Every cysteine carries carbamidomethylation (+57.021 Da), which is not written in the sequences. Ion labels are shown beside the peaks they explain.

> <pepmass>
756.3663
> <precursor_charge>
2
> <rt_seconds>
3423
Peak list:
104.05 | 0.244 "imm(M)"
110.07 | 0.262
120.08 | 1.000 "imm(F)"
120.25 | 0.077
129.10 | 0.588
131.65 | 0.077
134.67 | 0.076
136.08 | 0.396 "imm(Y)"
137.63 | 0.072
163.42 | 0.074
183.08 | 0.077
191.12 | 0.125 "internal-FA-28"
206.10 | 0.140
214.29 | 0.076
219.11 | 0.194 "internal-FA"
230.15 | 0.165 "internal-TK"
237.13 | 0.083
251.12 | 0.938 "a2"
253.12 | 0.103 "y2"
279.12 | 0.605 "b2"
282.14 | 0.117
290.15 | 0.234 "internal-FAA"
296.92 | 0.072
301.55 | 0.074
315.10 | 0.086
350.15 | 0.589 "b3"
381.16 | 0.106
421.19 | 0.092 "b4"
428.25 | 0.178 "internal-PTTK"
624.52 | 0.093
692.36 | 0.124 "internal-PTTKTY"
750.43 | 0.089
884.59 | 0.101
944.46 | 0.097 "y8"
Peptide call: MFAAFPTTKTYFS
Confidence: 60%
Precursor neutral mass: 1510.718 Da

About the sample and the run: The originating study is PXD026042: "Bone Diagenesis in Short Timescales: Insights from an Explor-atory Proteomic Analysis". Origin (species): Rattus rattus. Recorded for this sample: material: limb bone; extract: acid-insoluble guanidine hydrochloride extract. Peptides were produced with trypsin as the protease. MS used: Q Exactive HF.